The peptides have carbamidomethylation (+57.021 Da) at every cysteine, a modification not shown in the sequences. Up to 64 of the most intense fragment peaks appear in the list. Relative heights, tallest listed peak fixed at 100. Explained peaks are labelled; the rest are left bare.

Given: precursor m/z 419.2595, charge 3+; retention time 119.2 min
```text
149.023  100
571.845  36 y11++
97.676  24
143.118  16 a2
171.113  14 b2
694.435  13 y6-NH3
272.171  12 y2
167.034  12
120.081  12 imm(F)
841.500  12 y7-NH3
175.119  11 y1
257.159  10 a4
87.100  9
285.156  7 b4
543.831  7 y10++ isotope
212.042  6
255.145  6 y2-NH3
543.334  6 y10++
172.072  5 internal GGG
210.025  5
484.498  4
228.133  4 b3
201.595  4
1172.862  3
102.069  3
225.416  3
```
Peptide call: LGGGLFGLRIPR
Est. probability: 0.99
Chemical formula: C58H98N18O13
Calculated monoisotopic mass: 1254.7561 Da
Mass error: +0.5 ppm
Share of listed intensity explained: 49%
Bonds covered: 6 of 11
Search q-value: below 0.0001
Precursor neutral mass: 1254.757 Da
Order not fixed by the main ion series: L5-I10

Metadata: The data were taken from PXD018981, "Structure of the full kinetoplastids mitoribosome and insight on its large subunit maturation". Organisms in this study: Leishmania tarentolae and Trypanosoma cruzi cruzi. Proteolytic enzyme: trypsin. MS instrument: Q Exactive | fragmentation: HCD.